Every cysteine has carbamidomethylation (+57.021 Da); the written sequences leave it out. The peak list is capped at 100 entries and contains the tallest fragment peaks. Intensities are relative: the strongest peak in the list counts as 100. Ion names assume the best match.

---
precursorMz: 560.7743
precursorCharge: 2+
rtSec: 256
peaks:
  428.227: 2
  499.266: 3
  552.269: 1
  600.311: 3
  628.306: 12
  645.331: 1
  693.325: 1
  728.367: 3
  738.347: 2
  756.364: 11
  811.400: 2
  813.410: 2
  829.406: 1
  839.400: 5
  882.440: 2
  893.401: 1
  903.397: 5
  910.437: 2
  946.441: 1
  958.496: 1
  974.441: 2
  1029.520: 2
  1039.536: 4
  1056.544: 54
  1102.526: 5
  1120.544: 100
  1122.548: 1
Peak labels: {"428.227": "b4", "499.266": "b5", "552.269": "precursor-NH3²⁺", "600.311": "a6", "628.306": "b6", "693.325": "y6", "728.367": "a7", "738.347": "b7-H2O", "756.364": "b7", "829.406": "y8-CH4SO", "839.400": "b8-CH4SO", "893.401": "y8", "903.397": "b8", "910.437": "b9-CH4SO", "946.441": "a9", "974.441": "b9", "1120.544": "precursor"}
Call: ARAEAEQM(+15.99)AK, probability 0.99
Modified residues: oxidation on M8
Chemical formula: C44H77N15O17S
Calculated mass: 1119.5343 Da
Share of listed intensity explained: 68%
Cleavages seen: 7 of 9
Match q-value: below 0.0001
Protein match: Flotillin-1 (Flot1, O08917)
Taxon: Mus musculus
Precursor neutral mass: 1119.534 Da
Stretches of unproven order: A1-R2, A3-E4

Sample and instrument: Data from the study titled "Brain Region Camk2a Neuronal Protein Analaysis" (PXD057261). Sample source (organism): Mus musculus. Digest: trypsin. The instrument in this experiment was timsTOF Pro.